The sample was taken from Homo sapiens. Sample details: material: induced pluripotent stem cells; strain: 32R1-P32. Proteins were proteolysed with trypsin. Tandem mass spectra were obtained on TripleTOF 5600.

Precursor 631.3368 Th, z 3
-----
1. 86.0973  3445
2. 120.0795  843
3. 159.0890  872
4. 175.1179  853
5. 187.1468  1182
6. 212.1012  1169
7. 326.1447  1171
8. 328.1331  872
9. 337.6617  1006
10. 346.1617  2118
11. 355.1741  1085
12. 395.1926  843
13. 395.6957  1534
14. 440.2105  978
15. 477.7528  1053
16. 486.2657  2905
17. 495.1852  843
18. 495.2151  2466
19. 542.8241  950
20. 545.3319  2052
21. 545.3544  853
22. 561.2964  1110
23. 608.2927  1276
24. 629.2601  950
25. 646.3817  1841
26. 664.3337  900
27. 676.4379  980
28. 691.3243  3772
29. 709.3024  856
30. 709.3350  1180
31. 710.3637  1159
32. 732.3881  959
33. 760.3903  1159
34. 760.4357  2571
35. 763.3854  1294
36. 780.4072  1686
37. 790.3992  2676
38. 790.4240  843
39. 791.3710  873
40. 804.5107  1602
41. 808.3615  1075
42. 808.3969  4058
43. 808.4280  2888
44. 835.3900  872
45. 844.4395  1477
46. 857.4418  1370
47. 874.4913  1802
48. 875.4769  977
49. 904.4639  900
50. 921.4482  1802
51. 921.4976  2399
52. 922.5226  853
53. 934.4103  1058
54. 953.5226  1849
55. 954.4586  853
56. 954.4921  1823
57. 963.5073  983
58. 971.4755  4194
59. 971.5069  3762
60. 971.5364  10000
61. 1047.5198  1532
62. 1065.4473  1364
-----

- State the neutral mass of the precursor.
  In daltons, 1890.989, from (m/z − 1.00728) × 3.

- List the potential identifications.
  HGWNLTVLPNNTGSILR (confidence 99%)

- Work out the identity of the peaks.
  {"971.5364": "y9", "808.3969": "b7", "691.3243": "b6-H2O", "86.0973": "Imm-L/I", "486.2657": "y9++", "790.3992": "b7-H2O", "760.4357": "y7", "495.2151": "b4", "921.4976": "b8", "545.3319": "y5", "953.5226": "y9-H2O", "646.3817": "y6", "954.4921": "y9-NH3", "874.4913": "y8", "395.6957": "b7-H2O++", "857.4418": "y8-NH3", "608.2927": "b5", "709.3350": "b6", "326.1447": "internal-PNN", "212.1012": "internal-PN", "355.1741": "b6++", "477.7528": "y9-NH3++", "904.4639": "b8-NH3", "791.3710": "b7-NH3", "159.0890": "Imm-W", "175.1179": "y1"}

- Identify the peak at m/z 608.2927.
  For m/z 608.2927, the assignment is b5: the first 5 residues (HGWNL), charge 1+.